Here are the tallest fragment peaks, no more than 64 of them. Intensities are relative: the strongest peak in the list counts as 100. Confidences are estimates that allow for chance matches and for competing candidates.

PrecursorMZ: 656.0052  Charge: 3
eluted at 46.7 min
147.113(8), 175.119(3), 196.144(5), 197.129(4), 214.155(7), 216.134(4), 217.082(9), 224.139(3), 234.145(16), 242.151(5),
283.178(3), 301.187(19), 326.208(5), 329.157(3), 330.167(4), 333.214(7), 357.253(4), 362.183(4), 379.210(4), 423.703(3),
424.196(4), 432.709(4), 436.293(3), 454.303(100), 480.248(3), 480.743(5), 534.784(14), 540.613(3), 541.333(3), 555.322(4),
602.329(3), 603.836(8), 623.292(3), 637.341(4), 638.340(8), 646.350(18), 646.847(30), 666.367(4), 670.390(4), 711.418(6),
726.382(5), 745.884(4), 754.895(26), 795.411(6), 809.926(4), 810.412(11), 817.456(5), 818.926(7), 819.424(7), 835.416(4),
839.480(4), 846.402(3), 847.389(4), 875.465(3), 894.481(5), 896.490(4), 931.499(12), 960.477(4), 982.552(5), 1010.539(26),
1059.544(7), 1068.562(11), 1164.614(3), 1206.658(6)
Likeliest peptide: TDLQGSASPSKVEGVHTPR, almost certain
Mods: none
Chemical formula: C82H136N26O30
Precursor mass error: +1.1 ppm
Explained intensity: 23%
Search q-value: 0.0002
Species: Homo sapiens
Precursor neutral mass: 1964.994 Da
Residues the ladder does not order: T1-D2, S6-S8, P9-K11, G14-P18
Labelled peaks:
147.113(8) (?), 175.119(3) (y1), 196.144(5) (?), 197.129(4) (?), 214.155(7) (?), 216.134(4) (?), 217.082(9) (b2), 224.139(3) (?), 234.145(16) (?), 242.151(5) (?),
283.178(3) (?), 301.187(19) (?), 326.208(5) (?), 329.157(3) (?), 330.167(4) (b3), 333.214(7) (?), 357.253(4) (?), 362.183(4) (?), 379.210(4) (?), 423.703(3) (?),
424.196(4) (?), 432.709(4) (?), 436.293(3) (?), 454.303(100) (?), 480.248(3) (?), 480.743(5) (?), 534.784(14) (?), 540.613(3) (?), 541.333(3) (?), 555.322(4) (?),
602.329(3) (?), 603.836(8) (y11^2+), 623.292(3) (?), 637.341(4) (?), 638.340(8) (y12-18^2+), 646.350(18) (?), 646.847(30) (?), 666.367(4) (y6), 670.390(4) (?), 711.418(6) (?),
726.382(5) (y14^2+), 745.884(4) (y15-18^2+), 754.895(26) (y15^2+), 795.411(6) (y7), 809.926(4) (y16-18^2+), 810.412(11) (y16-17^2+), 817.456(5) (?), 818.926(7) (y16^2+), 819.424(7) (y16^2+ 13C), 835.416(4) (?),
839.480(4) (?), 846.402(3) (?), 847.389(4) (?), 875.465(3) (y17^2+), 894.481(5) (y8), 896.490(4) (?), 931.499(12) (?), 960.477(4) (?), 982.552(5) (?), 1010.539(26) (?),
1059.544(7) (?), 1068.562(11) (?), 1164.614(3) (?), 1206.658(6) (y11)

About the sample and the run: Sample from Homo sapiens. Conditions of this sample: material: anti-Flag immunoprecipitate from whole-cell lysate; extract: Flag affinity pull-down, SDS-PAGE gel bands. Enzyme: trypsin. Precursors were fragmented using HCD; instrument: Q Exactive HF.